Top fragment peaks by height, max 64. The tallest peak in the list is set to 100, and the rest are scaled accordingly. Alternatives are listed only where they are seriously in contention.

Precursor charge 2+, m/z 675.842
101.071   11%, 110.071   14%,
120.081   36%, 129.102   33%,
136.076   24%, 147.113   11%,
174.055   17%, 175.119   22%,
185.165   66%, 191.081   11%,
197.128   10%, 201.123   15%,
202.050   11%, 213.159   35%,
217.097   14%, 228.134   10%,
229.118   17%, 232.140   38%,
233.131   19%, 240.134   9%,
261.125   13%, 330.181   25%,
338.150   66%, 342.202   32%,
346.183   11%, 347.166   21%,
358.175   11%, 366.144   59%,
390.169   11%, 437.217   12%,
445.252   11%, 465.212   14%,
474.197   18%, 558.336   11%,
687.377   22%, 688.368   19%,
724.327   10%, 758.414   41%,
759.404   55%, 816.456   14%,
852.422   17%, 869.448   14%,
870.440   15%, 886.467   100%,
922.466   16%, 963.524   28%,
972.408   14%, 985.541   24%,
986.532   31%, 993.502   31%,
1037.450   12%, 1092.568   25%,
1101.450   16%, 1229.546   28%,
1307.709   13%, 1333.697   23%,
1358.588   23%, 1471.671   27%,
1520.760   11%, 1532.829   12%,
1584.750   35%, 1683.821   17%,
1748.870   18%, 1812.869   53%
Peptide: W[Dioxidation]FVQAELVNGR
Chance of being right: 90%
Other contenders: none found
Mods: dioxidation on W1 | Calculated mass: 1349.6728 Da | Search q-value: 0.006
Annotation: 101.07 Imm-Q | 120.08 Imm-F | 175.12 y1 | 191.08 a1 | 232.14 y2 | 338.15 a2 | 342.20 internal ELV | 346.18 y3 | 366.14 b2 | 437.22 a3 | 445.25 y4 | 465.21 b3 | 558.34 y5 | 687.38 y6 | 758.41 y7 | 869.45 y8-NH3 | 886.47 y8 | 985.54 y9

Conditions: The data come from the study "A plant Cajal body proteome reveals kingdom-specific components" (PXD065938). Biological source: Nicotiana benthamiana. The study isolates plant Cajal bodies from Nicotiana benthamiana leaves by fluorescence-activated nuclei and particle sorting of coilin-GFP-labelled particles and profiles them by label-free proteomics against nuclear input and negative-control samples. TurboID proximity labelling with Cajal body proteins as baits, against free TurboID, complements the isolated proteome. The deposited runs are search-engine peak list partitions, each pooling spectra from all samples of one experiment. Digest: trypsin. Fragment peaks have been charge-reduced to 1+ wherever their charge could be determined.